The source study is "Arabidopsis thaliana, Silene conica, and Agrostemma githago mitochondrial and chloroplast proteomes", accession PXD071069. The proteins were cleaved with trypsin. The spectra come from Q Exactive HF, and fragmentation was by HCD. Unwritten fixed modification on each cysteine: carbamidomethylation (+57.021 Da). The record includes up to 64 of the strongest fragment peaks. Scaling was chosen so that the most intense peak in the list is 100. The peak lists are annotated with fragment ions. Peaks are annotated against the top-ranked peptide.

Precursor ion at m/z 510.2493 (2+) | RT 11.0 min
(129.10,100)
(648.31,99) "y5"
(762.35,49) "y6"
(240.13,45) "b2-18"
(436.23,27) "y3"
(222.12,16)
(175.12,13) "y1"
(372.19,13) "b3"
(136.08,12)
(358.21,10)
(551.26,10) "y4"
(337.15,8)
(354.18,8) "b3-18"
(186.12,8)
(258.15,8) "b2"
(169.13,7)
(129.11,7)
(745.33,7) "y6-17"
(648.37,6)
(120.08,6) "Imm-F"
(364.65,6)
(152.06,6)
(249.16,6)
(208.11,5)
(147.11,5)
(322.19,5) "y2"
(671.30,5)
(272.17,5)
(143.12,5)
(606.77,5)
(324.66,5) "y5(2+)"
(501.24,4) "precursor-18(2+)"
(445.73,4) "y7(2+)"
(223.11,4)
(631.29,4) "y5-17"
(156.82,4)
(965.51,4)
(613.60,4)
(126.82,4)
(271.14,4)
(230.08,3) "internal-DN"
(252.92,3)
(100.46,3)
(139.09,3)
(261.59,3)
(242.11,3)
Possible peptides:
1. EKNPDNFR, probability 99%
Modified residues: none | Elemental formula: C43H66N14O15 | Calculated mass: 1018.4832 Da | Explained intensity: 54% | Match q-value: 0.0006 | Measured neutral mass: 1018.484 Da